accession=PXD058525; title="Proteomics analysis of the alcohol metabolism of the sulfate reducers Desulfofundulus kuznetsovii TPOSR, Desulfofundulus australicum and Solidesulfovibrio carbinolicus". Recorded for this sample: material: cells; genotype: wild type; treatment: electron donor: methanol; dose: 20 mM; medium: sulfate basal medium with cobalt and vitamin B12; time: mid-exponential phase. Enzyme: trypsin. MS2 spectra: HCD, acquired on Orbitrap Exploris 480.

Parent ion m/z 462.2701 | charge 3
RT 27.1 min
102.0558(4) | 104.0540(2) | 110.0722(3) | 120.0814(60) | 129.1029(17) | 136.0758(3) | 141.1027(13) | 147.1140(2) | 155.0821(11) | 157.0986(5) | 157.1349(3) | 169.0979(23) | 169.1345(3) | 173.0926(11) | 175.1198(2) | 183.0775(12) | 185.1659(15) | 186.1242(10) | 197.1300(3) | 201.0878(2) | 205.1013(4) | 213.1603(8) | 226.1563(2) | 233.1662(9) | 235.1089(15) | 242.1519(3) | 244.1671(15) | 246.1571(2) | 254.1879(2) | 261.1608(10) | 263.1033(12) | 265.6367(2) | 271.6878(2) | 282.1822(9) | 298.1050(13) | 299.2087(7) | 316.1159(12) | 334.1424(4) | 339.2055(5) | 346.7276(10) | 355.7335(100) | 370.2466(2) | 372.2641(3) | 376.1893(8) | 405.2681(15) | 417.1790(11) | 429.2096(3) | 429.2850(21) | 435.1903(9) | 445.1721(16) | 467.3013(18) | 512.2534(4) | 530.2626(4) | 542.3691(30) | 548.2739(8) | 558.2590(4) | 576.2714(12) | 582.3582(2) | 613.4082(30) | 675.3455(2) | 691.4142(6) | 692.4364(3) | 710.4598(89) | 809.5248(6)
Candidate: EADFIVPAIGKPK [99%]
Share of listed intensity explained: 88%
Backbone bonds with an ion: 10 of 12
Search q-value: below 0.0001
Protein match: Bifunctional protein FolD (folD, A0A4P6HHD9)
Protein positions: 204-216
Neutral mass: 1383.788 Da
Order not shown by the fragments: E1-A2, F4-I5
Assignments: 355.7335 [y7^2], 710.4598 [y7], 120.0814 [imm(F)], 542.3691 [y5], 613.4082 [y6], 169.0979 [internal-PA], 429.2850 [y4], 467.3013 [internal-PAIGK], 129.1029 [y1-H2O], 445.1721 [b4-H2O], 405.2681 [y8^2], 235.1089 [internal-DF-CO], 244.1671 [y2], 185.1659 [internal-IV-CO], 141.1027 [internal-PA-CO], 298.1050 [b3-H2O], 263.1033 [internal-DF], 316.1159 [b3], 576.2714 [b5], 183.0775 [b2-H2O], 173.0926 [a2], 261.1608 [internal-FI], 186.1242 [internal-GK], 282.1822 [internal-PAI], 233.1662 [internal-FI-CO], 213.1603 [internal-IV], 376.1893 [internal-DFI], 548.2739 [a5], 299.2087 [internal-IGK], 809.5248 [y8], 339.2055 [internal-PAIG], 334.1424 [internal-ADF], 102.0558 [a1], 558.2590 [b5-H2O], 197.1300 [internal-VP], 169.1345 [internal-VP-CO], 242.1519 [internal-AIG], 372.2641 [y3], 675.3455 [b6], 370.2466 [internal-AIGK], 201.0878 [b2], 271.6878 [y5^2], 147.1140 [y1], 226.1563 [y2-H2O]